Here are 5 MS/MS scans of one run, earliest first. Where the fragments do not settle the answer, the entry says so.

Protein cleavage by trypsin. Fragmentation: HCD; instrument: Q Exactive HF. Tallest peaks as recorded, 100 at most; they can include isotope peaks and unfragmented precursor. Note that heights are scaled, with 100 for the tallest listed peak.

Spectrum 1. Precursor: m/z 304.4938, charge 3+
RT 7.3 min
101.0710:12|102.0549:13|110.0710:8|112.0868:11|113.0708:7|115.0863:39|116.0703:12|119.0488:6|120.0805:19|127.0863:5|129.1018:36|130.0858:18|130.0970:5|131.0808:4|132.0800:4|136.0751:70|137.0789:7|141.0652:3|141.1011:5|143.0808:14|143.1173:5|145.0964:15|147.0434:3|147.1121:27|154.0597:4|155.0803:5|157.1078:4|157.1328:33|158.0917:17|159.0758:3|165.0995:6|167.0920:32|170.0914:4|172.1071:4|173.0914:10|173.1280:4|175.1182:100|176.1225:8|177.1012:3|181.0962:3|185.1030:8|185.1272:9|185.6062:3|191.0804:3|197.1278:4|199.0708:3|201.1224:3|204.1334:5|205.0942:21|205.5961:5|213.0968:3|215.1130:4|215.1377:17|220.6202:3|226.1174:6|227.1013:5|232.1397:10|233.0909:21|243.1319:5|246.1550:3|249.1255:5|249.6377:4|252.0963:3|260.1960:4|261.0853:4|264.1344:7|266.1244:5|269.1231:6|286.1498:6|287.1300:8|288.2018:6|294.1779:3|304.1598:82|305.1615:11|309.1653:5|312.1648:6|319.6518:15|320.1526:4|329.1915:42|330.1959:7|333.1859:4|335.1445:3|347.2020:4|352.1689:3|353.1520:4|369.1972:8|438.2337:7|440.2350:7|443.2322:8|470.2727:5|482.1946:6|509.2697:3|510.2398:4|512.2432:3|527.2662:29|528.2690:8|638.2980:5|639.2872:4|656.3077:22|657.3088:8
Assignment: AALESAH(cam)R 0.75 / none of these 0.25
Observed mass: 910.460 Da
Peak assignments: 175.1182 is y1; 369.1972 is y2; 185.1030 is y2^2; 440.2350 is y3; 220.6202 is y3^2; 527.2662 is y4; 264.1344 is y4^2; 656.3077 is y5; 143.0808 is b2; 157.1078 is y1-H2O; 158.0917 is y1-NH3; 352.1689 is y2-NH3; 510.2398 is y4-NH3; 638.2980 is y5-H2O; 639.2872 is y5-NH3; 319.6518 is y5-H2O^2; 115.0863 is a2; 335.1445 is SAH(cam)-H2O internal; 353.1520 is SAH(cam) internal; 482.1946 is ESAH(cam) internal; 102.0549 is Imm-E; 110.0710 is Imm-H; 112.0868 is Imm-R-NH3; 176.1225 is y1 iso1; 185.6062 is y2^2 iso1; 320.1526 is y5-H2O^2 iso1; 528.2690 is y4 iso1; 657.3088 is y5 iso1

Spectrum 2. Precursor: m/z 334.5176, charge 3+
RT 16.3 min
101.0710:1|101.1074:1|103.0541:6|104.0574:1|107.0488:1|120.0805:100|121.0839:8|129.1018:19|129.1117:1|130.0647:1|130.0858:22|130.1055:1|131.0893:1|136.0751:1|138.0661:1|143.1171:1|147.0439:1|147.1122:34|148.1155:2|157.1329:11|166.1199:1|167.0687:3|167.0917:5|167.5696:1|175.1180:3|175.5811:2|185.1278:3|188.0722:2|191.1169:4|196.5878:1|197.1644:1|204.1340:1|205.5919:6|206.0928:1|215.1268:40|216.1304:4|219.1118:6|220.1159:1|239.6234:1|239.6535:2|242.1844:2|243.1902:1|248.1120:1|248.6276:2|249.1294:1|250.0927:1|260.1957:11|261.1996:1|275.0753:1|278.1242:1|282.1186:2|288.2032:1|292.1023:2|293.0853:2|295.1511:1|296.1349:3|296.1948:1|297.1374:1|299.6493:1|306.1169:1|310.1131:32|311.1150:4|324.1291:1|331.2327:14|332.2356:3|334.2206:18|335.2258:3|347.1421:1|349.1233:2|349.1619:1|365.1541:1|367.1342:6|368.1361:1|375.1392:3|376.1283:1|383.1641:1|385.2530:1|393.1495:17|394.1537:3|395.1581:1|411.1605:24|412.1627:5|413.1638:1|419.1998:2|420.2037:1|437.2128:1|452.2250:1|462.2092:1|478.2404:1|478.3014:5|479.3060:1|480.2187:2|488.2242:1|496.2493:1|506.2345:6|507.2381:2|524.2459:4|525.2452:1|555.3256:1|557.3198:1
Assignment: DH(cam)TLFALK 0.35 / (cam)-DHTLFALK 0.35 / none of these 0.30
The site of the modification is ambiguous.
Observed mass: 1000.531 Da
Peak assignments for the leading candidate: 147.1122 is y1; 260.1957 is y2; 331.2327 is y3; 166.1199 is y3^2; 478.3014 is y4; 239.6535 is y4^2; 296.1948 is y5^2; 310.1131 is b2; 411.1605 is b3; 524.2459 is b4; 129.1018 is y1-H2O; 130.0858 is y1-NH3; 242.1844 is y2-H2O; 292.1023 is b2-H2O; 393.1495 is b3-H2O; 506.2345 is b4-H2O; 282.1186 is a2; 383.1641 is a3; 496.2493 is a4; 157.1329 is AL-CO internal; 185.1278 is AL internal; 191.1169 is FA-CO internal; 219.1118 is FA internal; 278.1242 is H(cam)T-H2O internal; 296.1349 is H(cam)T internal; 101.1074 is Imm-K; 120.0805 is Imm-F; 121.0839 is Imm-F iso1; 131.0893 is y1-NH3 iso1; 148.1155 is y1 iso1; 220.1159 is FA internal iso1; 243.1902 is y2-H2O iso1; 261.1996 is y2 iso1; 297.1374 is H(cam)T internal iso1; 311.1150 is b2 iso1; 332.2356 is y3 iso1; 394.1537 is b3-H2O iso1; 395.1581 is b3-H2O iso2; 412.1627 is b3 iso1; 413.1638 is b3 iso2; 479.3060 is y4 iso1; 507.2381 is b4-H2O iso1; 525.2452 is b4 iso1

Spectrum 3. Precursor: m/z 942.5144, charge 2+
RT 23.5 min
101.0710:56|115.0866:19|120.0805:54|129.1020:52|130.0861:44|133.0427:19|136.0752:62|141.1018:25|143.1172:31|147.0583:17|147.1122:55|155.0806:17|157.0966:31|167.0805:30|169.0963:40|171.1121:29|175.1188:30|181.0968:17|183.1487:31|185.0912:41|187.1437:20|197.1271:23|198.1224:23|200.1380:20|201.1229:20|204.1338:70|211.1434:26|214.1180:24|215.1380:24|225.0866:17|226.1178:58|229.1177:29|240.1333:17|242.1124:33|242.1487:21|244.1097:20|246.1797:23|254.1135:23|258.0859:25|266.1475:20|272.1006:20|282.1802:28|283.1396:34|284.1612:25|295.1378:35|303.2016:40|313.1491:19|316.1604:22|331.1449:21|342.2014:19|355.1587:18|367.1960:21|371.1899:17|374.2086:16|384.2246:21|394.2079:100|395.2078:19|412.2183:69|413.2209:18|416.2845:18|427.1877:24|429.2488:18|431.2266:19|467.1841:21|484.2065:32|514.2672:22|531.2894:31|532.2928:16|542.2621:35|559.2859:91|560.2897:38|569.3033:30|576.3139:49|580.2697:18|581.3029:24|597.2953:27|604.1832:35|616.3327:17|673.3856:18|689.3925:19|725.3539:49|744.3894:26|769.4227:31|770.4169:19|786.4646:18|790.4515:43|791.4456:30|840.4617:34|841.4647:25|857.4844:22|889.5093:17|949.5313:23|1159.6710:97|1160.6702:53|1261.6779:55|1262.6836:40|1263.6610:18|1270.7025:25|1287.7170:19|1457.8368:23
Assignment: no reliable match
Observed mass: 1883.014 Da

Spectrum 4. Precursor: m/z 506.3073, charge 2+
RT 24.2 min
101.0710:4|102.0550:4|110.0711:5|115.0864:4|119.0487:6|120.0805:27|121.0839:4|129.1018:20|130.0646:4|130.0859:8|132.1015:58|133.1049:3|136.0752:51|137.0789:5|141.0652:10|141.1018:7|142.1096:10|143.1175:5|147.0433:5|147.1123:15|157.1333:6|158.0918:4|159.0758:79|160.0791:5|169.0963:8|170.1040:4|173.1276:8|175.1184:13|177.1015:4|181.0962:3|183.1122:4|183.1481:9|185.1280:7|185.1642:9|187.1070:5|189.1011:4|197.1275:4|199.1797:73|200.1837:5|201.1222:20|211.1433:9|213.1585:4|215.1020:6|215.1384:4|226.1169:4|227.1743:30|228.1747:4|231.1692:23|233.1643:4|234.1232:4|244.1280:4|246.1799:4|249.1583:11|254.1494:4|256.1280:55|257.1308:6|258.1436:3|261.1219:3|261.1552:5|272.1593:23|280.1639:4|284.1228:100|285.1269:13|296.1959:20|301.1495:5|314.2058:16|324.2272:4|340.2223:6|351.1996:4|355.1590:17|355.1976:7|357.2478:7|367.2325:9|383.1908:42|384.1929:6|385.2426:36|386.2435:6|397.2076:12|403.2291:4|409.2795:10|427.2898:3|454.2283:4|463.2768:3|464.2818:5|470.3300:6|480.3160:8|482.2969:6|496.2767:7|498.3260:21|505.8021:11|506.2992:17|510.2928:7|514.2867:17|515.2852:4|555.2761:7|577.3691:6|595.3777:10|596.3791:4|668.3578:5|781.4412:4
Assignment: IISLAPE(cam)VL 0.90
Elemental formula: C47H82N10O14
Observed mass: 1010.600 Da
Order taken from the database: none
Peak assignments: 132.1015 is y1; 231.1692 is y2; 514.2867 is y4; 227.1743 is b2; 314.2058 is b3; 427.2898 is b4; 498.3260 is b5; 595.3777 is b6; 781.4412 is b7; 213.1585 is y2-H2O; 496.2767 is y4-H2O; 296.1959 is b3-H2O; 409.2795 is b4-H2O; 480.3160 is b5-H2O; 577.3691 is b6-H2O; 199.1797 is a2; 470.3300 is a5; 254.1494 is SLA-H2O internal; 272.1593 is SLA internal; 355.1590 is APE(cam) internal; 383.1908 is PE(cam)V internal; 385.2426 is ISLA internal; 454.2283 is APE(cam)V internal; 133.1049 is y1 iso1; 200.1837 is a2 iso1; 384.1929 is PE(cam)V internal iso1; 386.2435 is ISLA internal iso1; 515.2852 is y4 iso1; 596.3791 is b6 iso1

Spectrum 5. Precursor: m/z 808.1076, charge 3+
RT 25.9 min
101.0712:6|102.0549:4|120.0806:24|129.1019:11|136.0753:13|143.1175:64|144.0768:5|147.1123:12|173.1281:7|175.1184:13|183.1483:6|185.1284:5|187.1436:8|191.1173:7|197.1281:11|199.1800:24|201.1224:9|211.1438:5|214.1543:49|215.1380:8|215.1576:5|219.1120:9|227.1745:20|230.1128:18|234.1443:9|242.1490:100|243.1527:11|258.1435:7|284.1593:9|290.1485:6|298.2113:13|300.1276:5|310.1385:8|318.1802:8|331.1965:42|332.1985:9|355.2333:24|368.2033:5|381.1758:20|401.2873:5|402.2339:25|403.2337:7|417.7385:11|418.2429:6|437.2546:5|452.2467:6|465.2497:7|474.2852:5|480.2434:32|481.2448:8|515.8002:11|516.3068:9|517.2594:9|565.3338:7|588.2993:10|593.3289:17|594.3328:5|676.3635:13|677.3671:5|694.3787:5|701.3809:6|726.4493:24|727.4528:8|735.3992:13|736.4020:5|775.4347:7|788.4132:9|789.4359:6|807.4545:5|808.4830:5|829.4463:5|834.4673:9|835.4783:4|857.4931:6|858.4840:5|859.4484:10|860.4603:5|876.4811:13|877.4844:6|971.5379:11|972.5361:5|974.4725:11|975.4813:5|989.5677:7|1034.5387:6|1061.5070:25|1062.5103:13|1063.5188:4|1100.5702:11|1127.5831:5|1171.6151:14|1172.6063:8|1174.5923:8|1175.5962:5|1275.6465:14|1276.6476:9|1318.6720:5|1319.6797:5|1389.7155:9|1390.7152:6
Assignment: (cam)-IALPPDAVLTVTLSDASLADAPSK 0.85 / none of these 0.15
Elemental formula: C107H180N26O37
Observed mass: 2421.301 Da
Order taken from the database: I1-A2, P4-A7, L9-V11
Peak assignments: 147.1123 is y1; 234.1443 is y2; 331.1965 is y3; 402.2339 is y4; 517.2594 is y5; 588.2993 is y6; 701.3809 is y7; 788.4132 is y8; 859.4484 is y9; 974.4725 is y10; 1061.5070 is y11; 1174.5923 is y12; 1275.6465 is y13; 1034.5387 is y21^2; 242.1490 is b2; 355.2333 is b3; 735.3992 is b7; 834.4673 is b8; 129.1019 is y1-H2O; 143.1175 is a1; 214.1543 is a2; 173.1281 is TV-CO internal; 183.1483 is LP-CO internal; 185.1284 is AL internal; 187.1436 is LT-CO internal; 197.1281 is LT-H2O internal; 201.1224 is TV internal; 211.1438 is LP internal; 215.1380 is LT internal; 310.1385 is PPD internal; 381.1758 is PPDA internal; 480.2434 is PPDAV internal; 593.3289 is PPDAVL internal; 215.1576 is a2 iso1; 243.1527 is b2 iso1; 332.1985 is y3 iso1; 403.2337 is y4 iso1; 481.2448 is PPDAV internal iso1; 594.3328 is PPDAVL internal iso1; 736.4020 is b7 iso1; 835.4783 is b8 iso1; 975.4813 is y10 iso1; 1062.5103 is y11 iso1; 1063.5188 is y11 iso2; 1175.5962 is y12 iso1; 1276.6476 is y13 iso1